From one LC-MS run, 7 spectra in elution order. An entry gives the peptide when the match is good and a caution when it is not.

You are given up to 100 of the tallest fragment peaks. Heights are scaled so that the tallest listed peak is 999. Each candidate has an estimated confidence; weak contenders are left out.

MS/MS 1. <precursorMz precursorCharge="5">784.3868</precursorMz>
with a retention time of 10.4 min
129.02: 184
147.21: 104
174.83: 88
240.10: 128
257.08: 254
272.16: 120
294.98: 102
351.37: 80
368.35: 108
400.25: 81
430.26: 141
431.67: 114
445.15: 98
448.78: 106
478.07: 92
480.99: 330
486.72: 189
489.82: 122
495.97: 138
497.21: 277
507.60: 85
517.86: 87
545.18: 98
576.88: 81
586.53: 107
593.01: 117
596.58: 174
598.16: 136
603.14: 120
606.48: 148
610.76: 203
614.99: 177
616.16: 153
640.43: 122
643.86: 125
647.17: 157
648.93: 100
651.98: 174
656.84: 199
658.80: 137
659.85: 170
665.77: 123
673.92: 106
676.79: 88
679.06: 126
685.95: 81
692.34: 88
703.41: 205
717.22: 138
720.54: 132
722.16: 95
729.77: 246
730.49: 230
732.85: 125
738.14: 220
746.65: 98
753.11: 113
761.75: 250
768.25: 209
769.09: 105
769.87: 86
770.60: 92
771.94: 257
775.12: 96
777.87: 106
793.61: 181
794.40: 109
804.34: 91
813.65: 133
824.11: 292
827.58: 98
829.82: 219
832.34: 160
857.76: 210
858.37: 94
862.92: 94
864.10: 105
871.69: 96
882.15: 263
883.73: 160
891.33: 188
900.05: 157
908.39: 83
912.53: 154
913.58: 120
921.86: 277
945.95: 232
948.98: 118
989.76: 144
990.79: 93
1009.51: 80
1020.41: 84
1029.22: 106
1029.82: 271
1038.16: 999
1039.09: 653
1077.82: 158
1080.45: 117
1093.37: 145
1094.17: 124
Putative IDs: {"DASRN(deam)GDKQQAGTQQQQPSQVQQQQAAQQQQPKPR with an M+1 precursor": "good, 90%"}
Order not fixed by the main ion series: D1-R4, G6-D7, K8-Q17, S19-A26, P34-R35
Peaks accounted for:
ion	m/z
y2	272.16
y3	400.25
b4	430.26
y4	497.21
b5	545.18
b7	717.22
y17++	989.76
y8	1009.51
y18++	1038.16
y9	1080.45

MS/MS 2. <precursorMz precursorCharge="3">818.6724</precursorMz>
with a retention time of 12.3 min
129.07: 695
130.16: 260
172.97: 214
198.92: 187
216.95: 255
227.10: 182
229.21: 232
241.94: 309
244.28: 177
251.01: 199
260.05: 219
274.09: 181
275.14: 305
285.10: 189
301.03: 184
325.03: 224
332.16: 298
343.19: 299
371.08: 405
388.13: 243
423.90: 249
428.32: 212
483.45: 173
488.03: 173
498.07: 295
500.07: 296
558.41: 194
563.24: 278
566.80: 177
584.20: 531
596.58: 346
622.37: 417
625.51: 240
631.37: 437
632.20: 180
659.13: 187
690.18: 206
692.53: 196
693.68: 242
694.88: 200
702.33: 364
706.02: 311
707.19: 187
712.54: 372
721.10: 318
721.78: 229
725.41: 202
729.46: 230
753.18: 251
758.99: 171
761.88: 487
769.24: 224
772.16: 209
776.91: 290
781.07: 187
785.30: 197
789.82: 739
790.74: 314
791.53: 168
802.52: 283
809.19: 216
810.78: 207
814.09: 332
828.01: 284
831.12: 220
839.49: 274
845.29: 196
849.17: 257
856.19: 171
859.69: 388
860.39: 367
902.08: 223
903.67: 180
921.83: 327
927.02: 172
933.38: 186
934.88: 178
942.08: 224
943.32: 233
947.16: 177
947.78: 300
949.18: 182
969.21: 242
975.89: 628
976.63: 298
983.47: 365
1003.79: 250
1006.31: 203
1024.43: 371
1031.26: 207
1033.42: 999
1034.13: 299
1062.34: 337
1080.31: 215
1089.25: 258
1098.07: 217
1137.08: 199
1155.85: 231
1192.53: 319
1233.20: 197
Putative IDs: {"DGSEN(deam)GSEVGSNEESDNDDKIQK": "fair, 80%", "other": "speculative, 20%"}
Peaks accounted for:
ion	m/z
y1-H2O	129.07
b2	172.97
b3	260.05
y2	275.14
b4-H2O	371.08
y3	388.13
y5	631.37
y14++	789.82
y15++	839.49
y7	860.39
b10	933.38
y17++	947.78
y18++	975.89
y19++	1033.42
y9	1062.34
y20++	1098.07

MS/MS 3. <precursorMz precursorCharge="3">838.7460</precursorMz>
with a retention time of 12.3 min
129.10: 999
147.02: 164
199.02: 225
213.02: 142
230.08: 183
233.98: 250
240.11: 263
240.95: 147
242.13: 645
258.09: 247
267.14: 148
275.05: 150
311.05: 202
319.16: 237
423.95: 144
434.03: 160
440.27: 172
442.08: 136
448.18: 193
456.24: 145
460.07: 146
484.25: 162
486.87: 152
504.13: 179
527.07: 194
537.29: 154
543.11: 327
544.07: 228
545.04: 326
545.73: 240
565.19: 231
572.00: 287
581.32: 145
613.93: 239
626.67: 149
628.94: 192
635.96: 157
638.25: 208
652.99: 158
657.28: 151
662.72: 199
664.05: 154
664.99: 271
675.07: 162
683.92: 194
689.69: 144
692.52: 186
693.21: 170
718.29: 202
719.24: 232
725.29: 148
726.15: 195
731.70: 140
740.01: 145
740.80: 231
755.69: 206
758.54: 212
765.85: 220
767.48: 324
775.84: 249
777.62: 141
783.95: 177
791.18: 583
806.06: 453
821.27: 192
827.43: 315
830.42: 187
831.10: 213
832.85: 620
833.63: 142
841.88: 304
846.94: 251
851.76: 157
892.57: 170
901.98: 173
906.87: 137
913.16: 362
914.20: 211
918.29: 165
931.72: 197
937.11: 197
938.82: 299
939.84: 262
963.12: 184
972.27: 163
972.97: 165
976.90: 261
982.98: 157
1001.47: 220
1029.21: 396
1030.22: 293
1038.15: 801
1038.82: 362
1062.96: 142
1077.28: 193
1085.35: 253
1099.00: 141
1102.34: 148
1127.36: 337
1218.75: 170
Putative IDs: {"VVLKPTSN(deam)GSSSSGGDQQQLSHSGR": "tentative, 55%", "VVLKPTSNGSSSSGGDQQ(deam)QLSHSGR": "speculative, 20%", "VVLKPTSNGSSSSGGDQ(deam)QQLSHSGR": "speculative, 5%", "VVLKPTSNGSSSSGGDQQQ(deam)LSHSGR": "speculative, 5%", "other": "speculative, 15%"}
Too few site-determining ions to place the modification firmly.
Peaks accounted for, taking the likeliest candidate:
ion	m/z
b2	199.02
y3	319.16
b4	440.27
y4	456.24
b5	537.29
y5	543.11
b6 or y6-H2O	638.25
y15++	765.85
y24+++	806.06
prec-H2O+++	832.85
y19++	938.82
y21++	1038.15
y22++	1102.34

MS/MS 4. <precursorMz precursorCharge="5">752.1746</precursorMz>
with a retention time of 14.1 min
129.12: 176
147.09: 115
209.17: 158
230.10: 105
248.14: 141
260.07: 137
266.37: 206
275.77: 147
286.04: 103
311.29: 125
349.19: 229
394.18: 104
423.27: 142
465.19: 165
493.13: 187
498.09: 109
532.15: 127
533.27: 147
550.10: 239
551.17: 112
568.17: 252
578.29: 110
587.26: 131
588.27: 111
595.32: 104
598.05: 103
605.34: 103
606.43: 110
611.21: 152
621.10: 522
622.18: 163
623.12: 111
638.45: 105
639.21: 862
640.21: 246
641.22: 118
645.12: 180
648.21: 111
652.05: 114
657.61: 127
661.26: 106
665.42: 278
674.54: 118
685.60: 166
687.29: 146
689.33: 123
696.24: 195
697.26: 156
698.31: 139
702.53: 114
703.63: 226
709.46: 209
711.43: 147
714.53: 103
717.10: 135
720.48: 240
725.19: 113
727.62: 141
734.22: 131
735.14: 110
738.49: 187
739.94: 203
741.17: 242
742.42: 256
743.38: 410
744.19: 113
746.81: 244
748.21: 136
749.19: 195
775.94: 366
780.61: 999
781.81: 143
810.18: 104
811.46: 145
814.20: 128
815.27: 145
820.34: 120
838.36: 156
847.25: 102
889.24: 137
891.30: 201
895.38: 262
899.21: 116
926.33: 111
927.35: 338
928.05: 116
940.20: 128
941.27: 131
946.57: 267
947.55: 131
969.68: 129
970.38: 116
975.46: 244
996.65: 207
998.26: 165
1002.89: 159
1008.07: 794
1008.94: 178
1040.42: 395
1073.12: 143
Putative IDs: not identified

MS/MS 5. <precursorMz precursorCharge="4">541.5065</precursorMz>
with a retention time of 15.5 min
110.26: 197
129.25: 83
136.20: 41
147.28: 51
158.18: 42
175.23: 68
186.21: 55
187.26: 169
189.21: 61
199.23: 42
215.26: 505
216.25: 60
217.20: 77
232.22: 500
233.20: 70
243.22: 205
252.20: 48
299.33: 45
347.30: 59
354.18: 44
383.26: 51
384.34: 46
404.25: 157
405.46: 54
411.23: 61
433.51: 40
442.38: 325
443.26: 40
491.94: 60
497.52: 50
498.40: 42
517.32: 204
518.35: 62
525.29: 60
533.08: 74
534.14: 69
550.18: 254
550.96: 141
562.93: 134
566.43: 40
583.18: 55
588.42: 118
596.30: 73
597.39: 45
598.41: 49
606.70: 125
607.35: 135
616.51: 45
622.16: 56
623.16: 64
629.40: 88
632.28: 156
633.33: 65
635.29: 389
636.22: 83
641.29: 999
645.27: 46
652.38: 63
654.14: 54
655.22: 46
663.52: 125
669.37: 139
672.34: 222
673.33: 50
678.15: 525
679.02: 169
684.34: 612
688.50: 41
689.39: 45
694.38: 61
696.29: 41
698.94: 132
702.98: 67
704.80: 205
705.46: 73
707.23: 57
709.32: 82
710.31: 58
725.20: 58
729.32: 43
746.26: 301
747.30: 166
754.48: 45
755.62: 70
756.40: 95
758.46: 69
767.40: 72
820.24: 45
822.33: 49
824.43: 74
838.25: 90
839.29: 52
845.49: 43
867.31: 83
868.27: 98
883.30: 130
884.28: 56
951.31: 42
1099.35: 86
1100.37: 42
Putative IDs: {"IEGTDHNAIISEHNDLGN(deam)GR": "firm, 98%"}
Error: -0.9 ppm | Order not fixed by the main ion series: G3-T4, D5-N7, I9-E12
Peaks accounted for:
ion	m/z
imm H	110.26
y1-NH3	158.18
y1	175.23
a2	215.26
y2	232.22
b2	243.22
y3	347.30
b4-H2O	383.26
y4	404.25
y8++	442.38
y5	517.32
y5 isotope	518.35
y10++ or y15+++	550.18
y16+++	588.42
y11++ or b17+++	606.70
y6	632.28
y6 isotope	633.33
b6-H2O	635.29
b6-H2O isotope	636.22
y18+++ or b12++	641.29
y12++	663.52
y19+++	684.34
y13++	698.94
b13++	709.32
y7-NH3	729.32
y7	746.26
y7 isotope	747.30
b7	767.40
y8	883.30
y8 isotope	884.28

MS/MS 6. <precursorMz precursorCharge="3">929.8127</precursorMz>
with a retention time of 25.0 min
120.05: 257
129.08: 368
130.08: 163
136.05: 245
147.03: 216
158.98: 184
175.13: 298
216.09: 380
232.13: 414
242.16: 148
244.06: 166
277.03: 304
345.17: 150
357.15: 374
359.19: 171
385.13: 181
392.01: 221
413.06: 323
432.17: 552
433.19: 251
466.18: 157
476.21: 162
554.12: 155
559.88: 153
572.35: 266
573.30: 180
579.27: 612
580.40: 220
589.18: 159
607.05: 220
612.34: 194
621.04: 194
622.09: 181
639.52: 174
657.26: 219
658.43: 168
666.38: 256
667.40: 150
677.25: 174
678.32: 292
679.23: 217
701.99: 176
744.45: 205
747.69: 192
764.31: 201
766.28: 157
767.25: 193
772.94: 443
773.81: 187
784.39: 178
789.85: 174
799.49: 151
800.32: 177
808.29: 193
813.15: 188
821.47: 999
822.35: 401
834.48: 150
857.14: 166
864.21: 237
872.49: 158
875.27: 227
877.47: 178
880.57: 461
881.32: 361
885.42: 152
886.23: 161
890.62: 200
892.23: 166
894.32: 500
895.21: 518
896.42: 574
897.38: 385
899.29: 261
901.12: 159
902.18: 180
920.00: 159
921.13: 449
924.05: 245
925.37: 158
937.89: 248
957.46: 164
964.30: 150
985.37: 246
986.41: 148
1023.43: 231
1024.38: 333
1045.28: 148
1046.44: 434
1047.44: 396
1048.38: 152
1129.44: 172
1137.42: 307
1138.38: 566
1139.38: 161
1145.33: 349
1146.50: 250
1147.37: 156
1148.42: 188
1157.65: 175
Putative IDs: {"RKPSLYWDVPPPGFEHITPMQYK with an M+1 precursor": "firm, 98%"}
Order not fixed by the main ion series: R1-W7, P11-E15, P19-Y22
Peaks accounted for:
ion	m/z
imm F	120.05
a1 or y1-H2O	129.08
imm Y	136.05
y1	147.03
imm W	158.98
b7++	466.18
y5	666.38
y6	767.25
y13++	772.94
y14++	821.47
y7	880.57
b15++	885.42
b8	1046.44
y9-NH3	1129.44

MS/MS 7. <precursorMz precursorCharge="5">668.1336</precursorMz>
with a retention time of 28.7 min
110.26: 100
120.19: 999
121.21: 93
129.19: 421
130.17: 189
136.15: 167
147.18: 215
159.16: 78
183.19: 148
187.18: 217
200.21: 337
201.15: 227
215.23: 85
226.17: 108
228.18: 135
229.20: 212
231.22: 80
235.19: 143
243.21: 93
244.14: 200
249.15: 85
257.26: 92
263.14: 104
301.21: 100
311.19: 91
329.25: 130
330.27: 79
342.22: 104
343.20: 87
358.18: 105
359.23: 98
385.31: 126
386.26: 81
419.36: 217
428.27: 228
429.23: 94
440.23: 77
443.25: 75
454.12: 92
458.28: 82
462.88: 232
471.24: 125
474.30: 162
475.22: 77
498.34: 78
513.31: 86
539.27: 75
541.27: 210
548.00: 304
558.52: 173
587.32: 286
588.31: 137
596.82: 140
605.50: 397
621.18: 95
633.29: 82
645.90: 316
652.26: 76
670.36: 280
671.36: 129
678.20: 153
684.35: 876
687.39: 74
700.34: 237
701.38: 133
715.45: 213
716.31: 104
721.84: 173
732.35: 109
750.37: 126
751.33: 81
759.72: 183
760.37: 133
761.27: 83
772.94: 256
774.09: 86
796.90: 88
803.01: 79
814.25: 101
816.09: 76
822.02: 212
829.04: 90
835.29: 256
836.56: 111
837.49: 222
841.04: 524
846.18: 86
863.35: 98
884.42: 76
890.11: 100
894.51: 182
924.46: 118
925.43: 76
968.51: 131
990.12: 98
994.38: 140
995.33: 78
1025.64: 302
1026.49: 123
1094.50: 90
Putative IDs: {"AKEVIEFGGENIDFDKDGYN(deam)GLSHLINNVK": "good, 95%"}
Error: +0.2 ppm | Order not fixed by the main ion series: A1-K2, E10-I12, D15-Y19, G21-L22, N27-V29
Peaks accounted for:
ion	m/z
imm F	120.19
y1-H2O	129.19
imm Y	136.15
y1	147.18
b2	200.21
y2-H2O	228.18
y2-NH3	229.20
a3	301.21
b3-H2O	311.19
b3	329.25
y3-H2O	342.22
y7++	419.36
b4	428.27
y4	474.30
a5	513.31
b5	541.27
y10++	548.00
y5	587.32
y5 isotope	588.31
y11++	605.50
y17+++	645.90
b6-H2O	652.26
b6	670.36
b6 isotope	671.36
y18+++	684.35
y6	700.34
y6 isotope	701.38
y21+++	803.01
y7	837.49
y23+++	841.04
y16++	894.51
y8	924.46
y8 isotope	925.43
y18++	1025.64
y10	1094.50

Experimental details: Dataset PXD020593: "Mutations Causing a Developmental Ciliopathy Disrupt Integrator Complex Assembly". Species in the dataset: Drosophila melanogaster and Homo sapiens. Experimental condition: strain: S2. The protease here was trypsin. Acquisition instrument: Orbitrap Fusion. Fragments were measured at unit resolution, so match them within 0.5 m/z.